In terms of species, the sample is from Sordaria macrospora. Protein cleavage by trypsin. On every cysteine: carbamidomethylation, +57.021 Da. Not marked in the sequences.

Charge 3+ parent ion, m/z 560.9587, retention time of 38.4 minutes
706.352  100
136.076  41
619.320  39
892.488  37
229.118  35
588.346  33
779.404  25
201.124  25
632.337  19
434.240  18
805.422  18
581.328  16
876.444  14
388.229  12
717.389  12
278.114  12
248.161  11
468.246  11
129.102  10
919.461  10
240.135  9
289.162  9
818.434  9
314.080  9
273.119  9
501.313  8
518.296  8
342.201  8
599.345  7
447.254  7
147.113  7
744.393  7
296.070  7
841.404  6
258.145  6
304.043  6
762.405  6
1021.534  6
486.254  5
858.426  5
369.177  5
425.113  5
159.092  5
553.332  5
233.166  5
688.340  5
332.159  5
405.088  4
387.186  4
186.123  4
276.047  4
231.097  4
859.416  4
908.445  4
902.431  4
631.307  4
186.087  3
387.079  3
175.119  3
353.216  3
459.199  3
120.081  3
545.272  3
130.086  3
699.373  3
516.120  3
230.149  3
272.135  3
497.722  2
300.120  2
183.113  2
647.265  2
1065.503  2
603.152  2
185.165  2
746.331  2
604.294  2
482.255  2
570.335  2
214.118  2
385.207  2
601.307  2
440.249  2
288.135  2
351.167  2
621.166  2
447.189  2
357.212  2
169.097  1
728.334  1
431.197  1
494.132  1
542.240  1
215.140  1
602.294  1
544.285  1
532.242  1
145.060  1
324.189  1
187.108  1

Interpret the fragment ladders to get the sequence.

The precursor is at m/z 560.9587, its charge is 3+, and its neutral mass is 1679.854 Da.

Starting from water plus a proton (19.018), the y series reads from the C-terminus:
y1 147.113: +128.095 = K
y2 248.161: +101.048 = T
y3 434.240: +186.079 = W
y5 619.320: +185.080 = a gap (could be A + N, or G + Q, in either order)
y6 706.352: +87.032 = S
y7 805.422: +99.070 = V
y8 919.461: +114.039 = N
From the last y ion to the whole peptide (MH+): 761.40 = an unresolved gap

b series, N-terminal residue first, counted from a proton (1.007):
b2 258.145: +257.138 = a gap (could be E + K, or R + T, in either order)
b3 387.186: +129.041 = E
b4 486.254: +99.068 = V
b5 599.345: +113.091 = L/I
b6 762.405: +163.060 = Y
b7 876.444: +114.039 = N

These steps get as far as [257.138]EVLYNVS[185.080]WTK, leaving the gaps open. L = Leu or Ile.

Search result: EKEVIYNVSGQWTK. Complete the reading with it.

- EK: calculated 257.138, observed 257.138
- GQ: calculated 185.080, observed 185.080
Peptide mass: 1679.852 Da (calculated).

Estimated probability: 0.99
Explained peaks: 706.352 [y6], 136.076 [Imm-Y], 619.320 [y5], 434.240 [y3], 805.422 [y7], 581.328 [b5-H2O], 876.444 [b7], 278.114 [internal YN], 248.161 [y2], 468.246 [b4-H2O], 129.102 [y1-H2O], 919.461 [y8], 240.135 [b2-H2O], 273.119 [internal SGQ], 599.345 [b5], 147.113 [y1], 744.393 [b6-H2O], 258.145 [b2], 762.405 [b6], 486.254 [b4], 858.426 [b7-H2O], 369.177 [b3-H2O], 159.092 [Imm-W], 688.340 [y6-H2O], 387.186 [b3], 186.123 [internal NV-CO], 859.416 [b7-NH3], 902.431 [y8-NH3], 186.087 [internal GQ], 459.199 [internal SGQW], 545.272 [y4-NH3], 130.086 [y1-NH3], 230.149 [a2], 1065.503 [y9-NH3], 214.118 [internal NV], 601.307 [y5-H2O], 288.135 [internal WT], 357.212 [internal KEV], 169.097 [internal VS-H2O], 602.294 [y5-NH3], 544.285 [y4-H2O], 145.060 [internal SG], 187.108 [internal VS]
Further peaks fit a co-eluting peptide: VELFNAGGSVK, charge 2, m/z 560.80; its peaks: 229.118 [b2], 342.201 [b3], 447.254 [y5], 518.296 [y6], 632.337 [y7], 779.404 [y8], 892.488 [y9], 1021.534 [y10]